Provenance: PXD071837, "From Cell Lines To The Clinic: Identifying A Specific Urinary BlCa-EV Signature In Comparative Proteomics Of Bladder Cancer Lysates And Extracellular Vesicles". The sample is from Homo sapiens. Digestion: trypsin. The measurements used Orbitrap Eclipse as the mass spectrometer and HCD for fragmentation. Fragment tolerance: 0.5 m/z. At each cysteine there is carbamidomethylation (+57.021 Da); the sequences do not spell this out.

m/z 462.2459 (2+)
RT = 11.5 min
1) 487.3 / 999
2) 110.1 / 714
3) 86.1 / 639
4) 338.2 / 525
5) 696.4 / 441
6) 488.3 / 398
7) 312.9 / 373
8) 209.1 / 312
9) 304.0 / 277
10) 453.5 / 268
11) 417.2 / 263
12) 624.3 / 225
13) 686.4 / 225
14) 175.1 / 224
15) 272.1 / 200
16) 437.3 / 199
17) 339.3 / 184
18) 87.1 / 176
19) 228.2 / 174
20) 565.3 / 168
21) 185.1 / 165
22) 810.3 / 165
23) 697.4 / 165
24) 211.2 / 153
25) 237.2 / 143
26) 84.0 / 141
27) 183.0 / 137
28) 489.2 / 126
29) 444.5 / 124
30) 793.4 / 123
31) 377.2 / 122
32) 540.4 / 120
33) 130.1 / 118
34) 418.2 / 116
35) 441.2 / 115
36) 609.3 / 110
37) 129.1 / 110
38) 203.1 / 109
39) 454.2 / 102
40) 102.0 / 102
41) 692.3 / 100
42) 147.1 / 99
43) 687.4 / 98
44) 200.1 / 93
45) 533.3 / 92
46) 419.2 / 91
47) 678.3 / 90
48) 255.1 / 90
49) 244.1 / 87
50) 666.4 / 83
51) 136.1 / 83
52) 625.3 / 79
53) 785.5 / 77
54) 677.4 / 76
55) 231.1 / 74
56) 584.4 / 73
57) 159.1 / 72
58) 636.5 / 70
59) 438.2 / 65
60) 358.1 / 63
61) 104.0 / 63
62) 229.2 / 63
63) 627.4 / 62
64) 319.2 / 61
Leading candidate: EPIPENPK
Reliability: probable
Close rivals: n/a
Modifications: none
Calculated monoisotopic mass: 922.4760 Da
Mass error: +1.4 ppm
Bond coverage: 5 of 7
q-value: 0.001
Protein: Fibronectin type III domain-containing protein 1 (FNDC1, Q4ZHG4)
Organism: Homo sapiens
Measured neutral mass: 922.477 Da
Marked peaks: 147.1 y1; 244.1 y2; 358.1 y3; 487.3 y4; 584.4 y5; 437.3 b4; 129.1 y1-H2O; 130.1 y1-NH3; 209.1 b2-H2O; 102.0 a1; 453.5 precursor-H2O²⁺; 86.1 L/I immonium; 438.2 b4 13C; 488.3 y4 13C